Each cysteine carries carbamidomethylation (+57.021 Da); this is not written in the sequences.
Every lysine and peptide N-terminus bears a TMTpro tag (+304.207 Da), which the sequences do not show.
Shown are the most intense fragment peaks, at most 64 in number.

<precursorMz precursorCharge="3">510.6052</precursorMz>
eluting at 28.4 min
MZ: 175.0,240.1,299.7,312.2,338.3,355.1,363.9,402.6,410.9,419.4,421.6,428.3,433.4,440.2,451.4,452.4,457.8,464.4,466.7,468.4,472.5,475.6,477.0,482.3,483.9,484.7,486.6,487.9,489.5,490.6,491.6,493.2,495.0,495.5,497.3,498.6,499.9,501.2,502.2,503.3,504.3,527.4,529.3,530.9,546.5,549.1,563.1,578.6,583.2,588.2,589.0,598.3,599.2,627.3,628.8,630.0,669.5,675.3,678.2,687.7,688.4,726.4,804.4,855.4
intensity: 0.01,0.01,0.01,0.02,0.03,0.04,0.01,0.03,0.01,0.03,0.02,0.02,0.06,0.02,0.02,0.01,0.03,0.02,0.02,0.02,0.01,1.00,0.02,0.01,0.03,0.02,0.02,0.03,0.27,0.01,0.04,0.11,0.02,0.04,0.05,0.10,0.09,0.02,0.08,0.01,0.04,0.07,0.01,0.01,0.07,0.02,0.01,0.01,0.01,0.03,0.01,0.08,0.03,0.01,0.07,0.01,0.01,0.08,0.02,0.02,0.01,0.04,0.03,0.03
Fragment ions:
m/z 527.4: y4
m/z 598.3: y5 +A
m/z 726.4: y6 +Q
m/z 855.4: y7 +E
m/z 493.2: y8 2+ +E
m/z 433.4: b1 +Q
m/z 546.5: b2 +L
m/z 675.3: b3 +E
m/z 804.4: b4 +E
m/z 599.2: y5 iso1
Candidate peptides:
- QLEEQASQHR - 99%
Modified residues: only the fixed ones
Formula: C57[13C]7H105N19[15N]2O22
Theoretical neutral mass: 1528.7919 Da
Error: +1.2 ppm
Share of listed intensity explained: 19%
Backbone bonds with an ion: 6 of 9
Residues the ladder does not order: S7-R10

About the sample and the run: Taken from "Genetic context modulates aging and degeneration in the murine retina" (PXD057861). Sample origin: Mus musculus. Sample details: material: retina; mixed conditions: nine mouse strains at 4, 12 and 18 months, both sexes, plus pooled carrier channel. The enzyme used for digestion was trypsin. Acquisition details: instrument Orbitrap Eclipse, fragmentation CID. MS2 resolution: low (0.5 m/z tolerance).